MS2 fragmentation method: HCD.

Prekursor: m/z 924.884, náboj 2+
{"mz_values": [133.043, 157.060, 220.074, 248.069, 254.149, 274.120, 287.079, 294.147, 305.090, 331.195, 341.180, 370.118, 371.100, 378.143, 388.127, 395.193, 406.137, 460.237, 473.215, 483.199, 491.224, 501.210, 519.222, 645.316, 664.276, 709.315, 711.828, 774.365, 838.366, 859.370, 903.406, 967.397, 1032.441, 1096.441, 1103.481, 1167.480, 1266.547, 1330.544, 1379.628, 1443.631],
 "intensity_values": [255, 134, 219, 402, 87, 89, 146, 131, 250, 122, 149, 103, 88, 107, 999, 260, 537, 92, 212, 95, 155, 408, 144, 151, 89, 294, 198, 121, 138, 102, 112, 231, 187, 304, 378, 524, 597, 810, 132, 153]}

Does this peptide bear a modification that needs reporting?
Yes: carbamidomethylation on C1 and oxidation on M15.

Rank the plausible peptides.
{"C[+57.0215]SGTIYAEEEGQETM[+15.9949]K": "99%"}

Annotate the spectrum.
- a1+, 133.043
- a2+, 220.074
- b2+, 248.069
- b3-H2O+, 287.079
- y2+, 294.147
- b3+, 305.090
- y3-CH4SO+, 331.195
- a4+, 378.143
- b4-H2O+, 388.127
- y3+, 395.193
- b4+, 406.137
- y4-CH4SO+, 460.237
- a5+, 491.224
- b5-H2O+, 501.210
- b5+, 519.222
- y6-CH4SO+, 645.316
- b6-H2O+, 664.276
- y6+, 709.315
- y7-CH4SO+, 774.365
- y7+, 838.366
- y8-CH4SO+, 903.406
- y8+, 967.397
- y9-CH4SO+, 1032.441
- y9+, 1096.441
- y10-CH4SO+, 1103.481
- y10+, 1167.480
- y11-CH4SO+, 1266.547
- y11+, 1330.544
- y12-CH4SO+, 1379.628
- y12+, 1443.631